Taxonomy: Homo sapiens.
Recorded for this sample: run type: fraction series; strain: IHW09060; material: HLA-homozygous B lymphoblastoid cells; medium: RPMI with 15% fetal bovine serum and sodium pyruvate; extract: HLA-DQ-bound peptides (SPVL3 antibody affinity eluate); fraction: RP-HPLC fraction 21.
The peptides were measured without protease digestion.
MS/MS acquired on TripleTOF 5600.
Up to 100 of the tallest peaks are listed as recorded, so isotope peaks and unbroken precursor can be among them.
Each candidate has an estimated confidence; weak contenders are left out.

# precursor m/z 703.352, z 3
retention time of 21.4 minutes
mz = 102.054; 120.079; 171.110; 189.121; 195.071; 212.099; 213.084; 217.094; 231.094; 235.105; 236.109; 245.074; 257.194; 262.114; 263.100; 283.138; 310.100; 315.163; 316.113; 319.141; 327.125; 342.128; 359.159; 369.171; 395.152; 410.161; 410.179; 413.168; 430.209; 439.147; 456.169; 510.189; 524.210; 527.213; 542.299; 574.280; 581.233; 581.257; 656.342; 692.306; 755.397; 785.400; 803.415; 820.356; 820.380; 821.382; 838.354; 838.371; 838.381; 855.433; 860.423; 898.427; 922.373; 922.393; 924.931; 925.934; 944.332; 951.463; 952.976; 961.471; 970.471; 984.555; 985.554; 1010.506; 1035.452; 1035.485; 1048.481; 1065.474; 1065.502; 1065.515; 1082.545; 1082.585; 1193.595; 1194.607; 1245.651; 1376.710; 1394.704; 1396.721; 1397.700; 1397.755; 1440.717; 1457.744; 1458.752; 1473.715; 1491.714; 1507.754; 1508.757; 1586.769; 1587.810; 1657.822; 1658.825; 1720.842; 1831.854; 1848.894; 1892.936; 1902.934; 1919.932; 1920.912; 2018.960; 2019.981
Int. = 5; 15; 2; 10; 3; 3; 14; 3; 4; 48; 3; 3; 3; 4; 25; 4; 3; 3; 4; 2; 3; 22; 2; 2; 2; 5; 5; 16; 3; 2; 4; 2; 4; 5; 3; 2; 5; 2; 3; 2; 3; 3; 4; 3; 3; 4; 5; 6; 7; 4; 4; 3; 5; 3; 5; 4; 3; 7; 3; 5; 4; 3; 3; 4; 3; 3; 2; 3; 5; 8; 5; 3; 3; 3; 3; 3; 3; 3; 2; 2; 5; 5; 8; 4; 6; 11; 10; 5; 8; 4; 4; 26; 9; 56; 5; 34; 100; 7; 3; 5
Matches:
* DFFNGKELNKSINPDEAVA: 99%
Explained intensity: 69%
Backbone bonds with an ion: 13 of 18
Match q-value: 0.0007
Precursor neutral mass: 2107.034 Da
Order not fixed by the main ion series: D1-F2, K6-E7, S11-N13, P14-D15
Peak identities:
m/z 102.05: imm. E
m/z 120.08: imm. F
m/z 171.11: y2-H2O+
m/z 189.12: y2+
m/z 212.10: int NP
m/z 213.08: int PD
m/z 235.11: a2+
m/z 236.11: a2+ 13C
m/z 245.07: int DE
m/z 262.11: int FN
m/z 263.10: b2+
m/z 315.16: int GKE
m/z 316.11: int DEA
m/z 319.14: int FNG
m/z 327.13: int NPD
m/z 342.13: int PDE
m/z 410.18: b3+
m/z 413.17: int PDEA
m/z 456.17: int NPDE
m/z 524.21: b4+
m/z 581.23: b5+
m/z 692.31: b6-NH3+
m/z 755.40: y14-H2O++
m/z 820.36: b7-H2O+
m/z 838.37: b7+
m/z 860.42: b15++
m/z 898.43: y9-NH3+
m/z 924.93: b16++
m/z 951.46: b8+
m/z 1048.48: b9-NH3+
m/z 1065.50: b9+
m/z 1193.60: b10+
m/z 1194.61: b10+ 13C
m/z 1376.71: b12-NH3+
m/z 1507.75: b13+
m/z 1508.76: b13+ 13C
m/z 1586.77: b14-H2O+
m/z 1587.81: b14-NH3+
m/z 1831.85: b16-NH3+
m/z 1848.89: b16+
m/z 1902.93: b17-NH3+
m/z 1919.93: b17+
m/z 1920.91: b17+ 13C
m/z 2018.96: b18+
m/z 2019.98: b18+ 13C